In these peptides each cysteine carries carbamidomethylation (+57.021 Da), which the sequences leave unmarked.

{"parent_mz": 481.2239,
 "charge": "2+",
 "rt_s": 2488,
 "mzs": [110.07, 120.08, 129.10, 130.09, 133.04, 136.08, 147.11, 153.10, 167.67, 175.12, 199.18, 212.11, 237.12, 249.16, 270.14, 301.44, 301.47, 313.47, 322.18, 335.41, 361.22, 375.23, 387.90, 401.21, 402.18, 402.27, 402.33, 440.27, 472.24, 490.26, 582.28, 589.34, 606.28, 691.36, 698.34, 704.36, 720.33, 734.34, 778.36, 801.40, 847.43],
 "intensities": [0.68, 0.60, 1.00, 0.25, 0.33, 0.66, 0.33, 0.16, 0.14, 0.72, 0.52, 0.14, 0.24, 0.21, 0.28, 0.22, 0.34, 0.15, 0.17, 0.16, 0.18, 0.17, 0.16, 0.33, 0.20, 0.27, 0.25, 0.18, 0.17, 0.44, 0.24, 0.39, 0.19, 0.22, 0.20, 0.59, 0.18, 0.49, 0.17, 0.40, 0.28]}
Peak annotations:
175.12  y1 +R
361.22  y3 +VS
490.26  y4 +E
589.34  y5 +V
704.36  y6 +D
801.40  y7 +P
401.21  y7^2
237.12  y4-17^2
133.04  a1
Suggested sequence: CPDVEVSR
Assignment confidence: 0.99
Modified residues: only the fixed ones
Theoretical neutral mass: 960.4335 Da
Matched intensity: 28%
Bond coverage: 6 of 7
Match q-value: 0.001
Neutral mass: 960.433 Da

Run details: The origin of the sample is Sus scrofa domesticus. Digestion of the proteins employed trypsin. Instrument = Q Exactive HF; fragmentation = HCD.